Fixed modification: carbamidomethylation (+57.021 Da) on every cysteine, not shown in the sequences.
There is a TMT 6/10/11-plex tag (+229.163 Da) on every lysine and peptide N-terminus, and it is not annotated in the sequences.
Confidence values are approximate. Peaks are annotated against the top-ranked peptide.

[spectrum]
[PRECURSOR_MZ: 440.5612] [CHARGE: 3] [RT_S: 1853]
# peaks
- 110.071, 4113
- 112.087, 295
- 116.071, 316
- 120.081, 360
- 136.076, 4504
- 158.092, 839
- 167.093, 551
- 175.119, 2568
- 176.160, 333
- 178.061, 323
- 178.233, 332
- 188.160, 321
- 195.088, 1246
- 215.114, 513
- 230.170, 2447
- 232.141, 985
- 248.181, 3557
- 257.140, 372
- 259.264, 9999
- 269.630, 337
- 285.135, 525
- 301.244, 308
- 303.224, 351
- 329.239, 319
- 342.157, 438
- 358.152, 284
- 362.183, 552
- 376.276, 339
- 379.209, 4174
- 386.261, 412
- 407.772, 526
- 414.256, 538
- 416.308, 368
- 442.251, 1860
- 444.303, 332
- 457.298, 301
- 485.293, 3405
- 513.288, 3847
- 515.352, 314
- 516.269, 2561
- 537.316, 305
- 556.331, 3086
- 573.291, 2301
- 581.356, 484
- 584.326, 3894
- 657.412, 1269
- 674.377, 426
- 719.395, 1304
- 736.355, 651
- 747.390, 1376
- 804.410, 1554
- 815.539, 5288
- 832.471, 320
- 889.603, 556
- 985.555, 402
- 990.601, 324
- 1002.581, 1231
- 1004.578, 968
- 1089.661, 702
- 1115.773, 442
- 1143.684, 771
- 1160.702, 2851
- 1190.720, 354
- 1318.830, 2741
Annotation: imm(H) at 110.07, imm(R-NH3) at 112.09, imm(F) at 120.08, imm(Y) at 136.08, y1-NH3 at 158.09, int. GH-CO at 167.09, y1 at 175.12, int. GH at 195.09, y2-NH3 at 215.11, tag ion at 230.17, y2 at 232.14, int. HF-CO at 257.14, int. HF at 285.14, int. GHF at 342.16, int. YGH at 358.15, y3-NH3 at 362.18, y3 at 379.21, a2 at 414.26, b2 at 442.25, a3 at 485.29, b3 at 513.29, y4 at 516.27, a4 at 556.33, y5 at 573.29, b4 at 584.33, a5 at 719.40, y6 at 736.36, b5 at 747.39, b6 at 804.41
Peptide call: Q[Ammonia-loss]TAAYGHFGR, more likely than not

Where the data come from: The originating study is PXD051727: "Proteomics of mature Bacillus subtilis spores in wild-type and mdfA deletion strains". The origin of the sample is Bacillus subtilis PY79. The protease here was trypsin. Source instrument: Orbitrap Fusion.